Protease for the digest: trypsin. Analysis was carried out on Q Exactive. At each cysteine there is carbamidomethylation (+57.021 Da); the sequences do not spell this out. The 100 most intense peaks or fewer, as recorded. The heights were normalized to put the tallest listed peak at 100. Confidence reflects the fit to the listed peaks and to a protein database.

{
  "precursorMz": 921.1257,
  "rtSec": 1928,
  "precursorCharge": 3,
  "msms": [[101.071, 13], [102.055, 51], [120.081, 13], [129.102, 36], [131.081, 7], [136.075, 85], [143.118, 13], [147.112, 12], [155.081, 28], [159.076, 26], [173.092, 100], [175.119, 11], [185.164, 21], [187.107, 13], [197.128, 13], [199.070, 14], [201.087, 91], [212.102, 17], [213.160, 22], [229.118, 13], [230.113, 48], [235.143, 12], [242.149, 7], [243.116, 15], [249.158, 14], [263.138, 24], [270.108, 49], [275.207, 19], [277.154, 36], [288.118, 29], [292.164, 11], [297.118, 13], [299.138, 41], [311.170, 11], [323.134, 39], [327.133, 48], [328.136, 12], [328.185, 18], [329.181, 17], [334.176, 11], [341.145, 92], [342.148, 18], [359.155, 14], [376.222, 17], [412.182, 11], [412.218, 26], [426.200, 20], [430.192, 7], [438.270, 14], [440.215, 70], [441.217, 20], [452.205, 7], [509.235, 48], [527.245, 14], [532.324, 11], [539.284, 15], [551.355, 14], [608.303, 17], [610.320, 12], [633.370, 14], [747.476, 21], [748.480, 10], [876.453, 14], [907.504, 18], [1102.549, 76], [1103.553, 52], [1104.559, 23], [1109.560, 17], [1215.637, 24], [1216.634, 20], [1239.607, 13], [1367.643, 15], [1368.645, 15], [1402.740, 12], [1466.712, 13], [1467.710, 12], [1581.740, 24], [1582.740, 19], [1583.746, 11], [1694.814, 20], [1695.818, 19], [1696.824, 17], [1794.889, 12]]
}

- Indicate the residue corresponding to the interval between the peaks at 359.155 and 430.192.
  The two peaks differ by 71.037; this matches alanine (A), residue mass 71.037.

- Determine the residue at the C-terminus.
  Lysine, written K.

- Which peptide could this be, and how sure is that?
  AESAAVYYLVLDVEESDCPVLYKK
How sure: 0.99

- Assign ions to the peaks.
  102.055 [imm(E)], 129.102 [y1-H2O+], 136.075 [imm(Y)], 147.112 [y1+], 173.092 [a2+], 201.087 [b2+], 212.102 [int. SAA-H2O], 230.113 [int. SAA], 242.149 [int. AAV], 270.108 [b3-H2O+], 275.207 [y2+], 288.118 [b3+], 328.185 [int. VLD], 329.181 [int. SAAV], 334.176 [int. AVY], 341.145 [b4-H2O+], 342.148 [b4-H2O+ isotope], 359.155 [b4+], 376.222 [int. YLV], 412.182 [b5-H2O+], 426.200 [int. VYY], 430.192 [b5+], 438.270 [y3+], 440.215 [int. YYL], 441.217 [int. YYL isotope], 539.284 [int. VYYL], 551.355 [y4+], 747.476 [y6+], 748.480 [y6+ isotope], 907.504 [y7+], 1109.560 [y9+], 1367.643 [y11+], 1368.645 [y11+ isotope], 1466.712 [y12+], 1467.710 [y12+ isotope], 1581.740 [y13+], 1582.740 [y13+ isotope], 1583.746 [y13+ 2nd isotope], 1694.814 [y14+], 1695.818 [y14+ isotope], 1696.824 [y14+ 2nd isotope]

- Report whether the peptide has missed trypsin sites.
  The enzyme failed to cut after K23, giving a count of 1.

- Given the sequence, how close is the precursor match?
  theoretical_mz=921.1262; error=-0.6 ppm.